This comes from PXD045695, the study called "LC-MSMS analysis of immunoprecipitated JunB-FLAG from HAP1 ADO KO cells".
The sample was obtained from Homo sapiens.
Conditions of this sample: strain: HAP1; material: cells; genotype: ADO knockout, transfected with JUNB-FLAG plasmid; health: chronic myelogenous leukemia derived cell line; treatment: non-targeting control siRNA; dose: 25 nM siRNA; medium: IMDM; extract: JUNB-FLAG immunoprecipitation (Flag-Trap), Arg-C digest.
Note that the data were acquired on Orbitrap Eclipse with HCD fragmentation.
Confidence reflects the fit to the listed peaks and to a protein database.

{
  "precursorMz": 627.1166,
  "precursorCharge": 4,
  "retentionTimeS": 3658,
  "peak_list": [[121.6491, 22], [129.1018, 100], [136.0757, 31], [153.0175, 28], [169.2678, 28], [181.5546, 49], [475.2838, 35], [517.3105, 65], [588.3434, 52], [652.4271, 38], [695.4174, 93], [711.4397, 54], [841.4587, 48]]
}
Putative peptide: KVLADLAIYEPKTFKSLAALASR (low)
Peak identities:
| m/z | ion |
|---|---|
| 517.3105 | y5 |
| 588.3434 | y6 |
| 695.4174 | y13^2 |
| 841.4587 | y15^2 |
| 711.4397 | b7 |
| 136.0757 | immonium Y |